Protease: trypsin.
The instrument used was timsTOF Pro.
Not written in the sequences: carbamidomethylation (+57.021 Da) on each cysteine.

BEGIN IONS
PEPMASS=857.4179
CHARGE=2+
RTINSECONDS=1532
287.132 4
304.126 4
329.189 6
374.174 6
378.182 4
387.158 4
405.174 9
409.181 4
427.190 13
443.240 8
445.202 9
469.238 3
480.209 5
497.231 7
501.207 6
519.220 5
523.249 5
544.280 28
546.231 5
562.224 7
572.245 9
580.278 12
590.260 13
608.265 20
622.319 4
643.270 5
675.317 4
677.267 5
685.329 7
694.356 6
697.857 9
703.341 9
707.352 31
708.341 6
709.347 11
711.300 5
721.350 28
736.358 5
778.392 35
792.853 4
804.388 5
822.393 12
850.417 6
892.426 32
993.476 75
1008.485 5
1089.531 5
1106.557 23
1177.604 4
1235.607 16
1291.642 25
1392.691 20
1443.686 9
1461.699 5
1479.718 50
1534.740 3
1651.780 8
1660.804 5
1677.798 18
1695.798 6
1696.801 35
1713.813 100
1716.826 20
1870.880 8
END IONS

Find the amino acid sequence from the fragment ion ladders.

Precursor m/z 857.4179 at 2+ works out to 1712.821 Da neutral mass.

Reading from the C-terminal end, the y series starts at water plus a proton (19.018):
y? 329.189: +310.171 = an unread stretch
y? 443.240: +114.051 = N
y? 544.280: +101.040 = T
y? 707.352: +163.072 = Y
y? 778.392: +71.040 = A
y? 892.426: +114.034 = N
y? 993.476: +101.050 = T
y? 1106.557: +113.081 = L/I
y? 1177.604: +71.047 = A
y? 1291.642: +114.038 = a gap consistent with N, or G + G
y? 1392.691: +101.049 = T
y? 1479.718: +87.027 = S
From the final y ion to the whole peptide (MH+): 234.11 = a gap, perhaps A + Y, or F + S, or H + P

b ladder, starting at 1.007 for a proton, read from the N-terminus:
b? 480.209: +479.202 = an unread stretch
b? 608.265: +128.056 = a gap, perhaps Q, or A + G
b? 721.350: +113.085 = L/I
b? 822.393: +101.043 = T

Across the two ladders, b 480.209 to the complement of y 1291.642: 57.02 = G
Across the two ladders, b 480.209 to the complement of y 1177.604: 57.02 = G

That gives {234.11}STGGALTNAYTN{310.171}; these steps do not settle the rest. Any L could be I.

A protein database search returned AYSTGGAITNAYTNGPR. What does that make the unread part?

- AY: calculated 234.100, observed 234.11
- GPR: calculated 310.175, observed 310.171
Whole peptide: calculated 1712.812 Da, measured 1712.821.

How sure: very high, 99%
Fragment matches: 329.189 [y3], 443.240 [y4], 544.280 [y5], 707.352 [y6], 778.392 [y7], 892.426 [y8], 993.476 [y9], 1106.557 [y10], 1177.604 [y11], 1291.642 [y13], 1392.691 [y14], 1479.718 [y15], 480.209 [b5], 608.265 [b7], 721.350 [b8], 822.393 [b9], 1089.531 [y10-NH3], 1461.699 [y15-H2O], 304.126 [b3-H2O], 405.174 [b4-H2O], 519.220 [b6-H2O], 590.260 [b7-H2O], 703.341 [b8-H2O], 804.388 [b9-H2O], 1713.813 [precursor]